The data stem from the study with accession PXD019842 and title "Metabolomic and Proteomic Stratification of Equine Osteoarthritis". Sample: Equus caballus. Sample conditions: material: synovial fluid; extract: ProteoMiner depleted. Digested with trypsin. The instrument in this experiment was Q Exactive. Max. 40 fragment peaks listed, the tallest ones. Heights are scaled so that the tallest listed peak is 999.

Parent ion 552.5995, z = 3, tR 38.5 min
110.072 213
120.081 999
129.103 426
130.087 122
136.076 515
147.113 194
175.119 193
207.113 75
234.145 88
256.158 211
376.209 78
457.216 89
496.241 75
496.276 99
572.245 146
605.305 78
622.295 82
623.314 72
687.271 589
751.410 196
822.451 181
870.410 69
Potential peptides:
1. (cam)-RENDDFASFRVDK | likely
Interpreted peaks: 147.113 is y(1), 751.410 is y(6), 376.209 is y(6)++, 822.451 is y(7), 457.216 is b(3), 572.245 is b(4), 687.271 is b(5), 129.103 is y(1)-H2O, 130.087 is y(1)-NH3, 120.081 is imm F